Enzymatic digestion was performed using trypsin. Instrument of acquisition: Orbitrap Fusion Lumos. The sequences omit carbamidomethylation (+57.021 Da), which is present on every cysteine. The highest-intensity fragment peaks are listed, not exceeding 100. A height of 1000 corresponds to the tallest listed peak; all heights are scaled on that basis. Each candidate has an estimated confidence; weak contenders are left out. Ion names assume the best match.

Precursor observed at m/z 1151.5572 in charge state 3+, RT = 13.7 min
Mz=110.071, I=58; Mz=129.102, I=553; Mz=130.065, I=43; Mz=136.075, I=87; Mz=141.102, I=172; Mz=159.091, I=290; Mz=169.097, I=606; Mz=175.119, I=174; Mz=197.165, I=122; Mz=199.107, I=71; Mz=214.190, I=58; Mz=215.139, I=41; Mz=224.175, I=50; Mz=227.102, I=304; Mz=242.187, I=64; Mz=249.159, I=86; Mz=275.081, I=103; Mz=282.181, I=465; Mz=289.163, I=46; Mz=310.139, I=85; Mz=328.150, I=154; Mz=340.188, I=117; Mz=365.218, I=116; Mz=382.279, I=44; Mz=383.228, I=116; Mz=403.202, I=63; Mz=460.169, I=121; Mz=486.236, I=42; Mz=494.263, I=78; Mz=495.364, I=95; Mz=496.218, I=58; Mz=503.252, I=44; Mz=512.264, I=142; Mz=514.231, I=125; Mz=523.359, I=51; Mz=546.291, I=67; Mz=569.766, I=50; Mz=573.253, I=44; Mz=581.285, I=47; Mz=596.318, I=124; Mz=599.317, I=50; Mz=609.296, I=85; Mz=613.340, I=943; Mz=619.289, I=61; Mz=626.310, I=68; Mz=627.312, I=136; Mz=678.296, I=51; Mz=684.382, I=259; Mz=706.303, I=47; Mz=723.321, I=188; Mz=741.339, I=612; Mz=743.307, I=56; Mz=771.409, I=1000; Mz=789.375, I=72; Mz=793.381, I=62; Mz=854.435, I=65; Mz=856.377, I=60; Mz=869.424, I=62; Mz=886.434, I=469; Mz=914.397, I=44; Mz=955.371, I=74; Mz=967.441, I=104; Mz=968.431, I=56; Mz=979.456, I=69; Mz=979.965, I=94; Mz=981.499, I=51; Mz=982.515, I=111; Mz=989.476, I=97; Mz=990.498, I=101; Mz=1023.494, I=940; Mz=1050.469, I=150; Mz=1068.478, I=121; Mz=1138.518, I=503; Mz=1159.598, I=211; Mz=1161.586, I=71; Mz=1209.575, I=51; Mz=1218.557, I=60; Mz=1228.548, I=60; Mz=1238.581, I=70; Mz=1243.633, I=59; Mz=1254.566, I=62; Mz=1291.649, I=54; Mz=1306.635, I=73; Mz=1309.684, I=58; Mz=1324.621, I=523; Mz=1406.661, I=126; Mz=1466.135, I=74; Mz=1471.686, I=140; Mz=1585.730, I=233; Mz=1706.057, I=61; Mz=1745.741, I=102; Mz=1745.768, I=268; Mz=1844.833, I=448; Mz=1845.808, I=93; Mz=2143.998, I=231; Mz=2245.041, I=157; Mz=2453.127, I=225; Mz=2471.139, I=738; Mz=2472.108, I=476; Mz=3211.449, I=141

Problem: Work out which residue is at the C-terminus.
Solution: Arginine, R.

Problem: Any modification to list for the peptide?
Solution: No, there is none to report.

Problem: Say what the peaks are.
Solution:
immonium H 110.071
internal PA-CO 141.102
immonium W 159.091
internal PA 169.097
y1 175.119
internal PE-CO 199.107
a2 214.190
internal LT 215.139
b2-H2O 224.175
internal PE 227.102
b2 242.187
internal CN 275.081
internal IPA 282.181
y2 289.163
internal PET-H2O 310.139
internal PET 328.150
internal PALT 383.228
y3 403.202
internal TEND 460.169
a5 495.364
y9-H2O^2 503.252
internal PETW 514.231
b5 523.359
y10^2 569.766
y5-NH3 596.318
y5 613.340
y11^2 619.289
internal PALTEN 626.310
internal PETWI 627.312
y6 684.382
y7 771.409
y14^2 793.381
b15^2 854.435
y8 886.434
y16-NH3^2 914.397
y17^2 979.456
y17^2 13C 979.965
b9 982.515
y9 1023.494
y10 1138.518
b12-H2O 1291.649
y12 1324.621
y13 1471.686
y14 1585.730
y15 1745.768
y16 1844.833
y18 2143.998
y19 2245.041
y21-H2O 2453.127
y21 2471.139
y28 3211.449

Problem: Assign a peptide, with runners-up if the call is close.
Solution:
- KIPALTENDPETWIVCNFSVDHDSAPLNNR, probability 99%

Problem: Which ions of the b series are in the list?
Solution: b2, b5, b9 and b15.

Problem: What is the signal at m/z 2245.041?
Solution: m/z 2245.041 corresponds to y19, i.e. the last 19 residues (TWIVCNFSVDHDSAPLNNR), charge 1+.

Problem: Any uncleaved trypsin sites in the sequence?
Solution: 1: after K1.